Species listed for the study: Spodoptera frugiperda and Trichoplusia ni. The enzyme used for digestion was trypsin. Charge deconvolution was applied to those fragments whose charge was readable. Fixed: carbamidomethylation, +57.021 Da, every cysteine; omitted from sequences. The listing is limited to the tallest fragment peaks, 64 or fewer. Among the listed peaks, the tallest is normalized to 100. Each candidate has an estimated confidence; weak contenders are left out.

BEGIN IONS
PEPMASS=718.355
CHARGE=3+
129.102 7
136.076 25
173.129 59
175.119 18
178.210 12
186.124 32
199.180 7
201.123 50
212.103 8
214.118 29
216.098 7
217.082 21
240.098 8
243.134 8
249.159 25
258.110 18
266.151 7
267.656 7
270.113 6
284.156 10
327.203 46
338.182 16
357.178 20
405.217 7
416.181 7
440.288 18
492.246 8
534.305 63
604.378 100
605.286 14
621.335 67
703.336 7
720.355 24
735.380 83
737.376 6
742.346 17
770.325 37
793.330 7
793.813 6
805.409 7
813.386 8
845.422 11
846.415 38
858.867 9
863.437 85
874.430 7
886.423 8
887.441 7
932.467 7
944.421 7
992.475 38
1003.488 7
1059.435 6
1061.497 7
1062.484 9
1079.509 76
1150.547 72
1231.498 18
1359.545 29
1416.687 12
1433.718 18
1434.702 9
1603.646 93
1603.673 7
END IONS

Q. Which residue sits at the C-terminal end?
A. Arginine, i.e. R.

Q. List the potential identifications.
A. {"TVLENYPSVASEQNSPVYR": 0.99}

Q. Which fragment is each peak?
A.
136.076 Y immonium
173.129 a2
175.119 y1
201.123 b2
217.082 internal-SE
240.098 internal-EQ-H2O
243.134 internal-LE
258.110 internal-EQ
267.656 y4^2+
338.182 y2
357.178 internal-LEN
416.181 internal-ASEQ
534.305 y4
621.335 y5
703.336 b6-NH3
720.355 b6
735.380 y6
845.422 y7-H2O
846.415 y7-NH3
863.437 y7
886.423 b8-H2O
992.475 y8
1061.497 y9-H2O
1062.484 y9-NH3
1079.509 y9
1150.547 y10
1416.687 y13-NH3
1433.718 y13

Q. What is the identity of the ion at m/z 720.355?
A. m/z 720.355 corresponds to b6, i.e. the first 6 residues (TVLENY), charge 1+.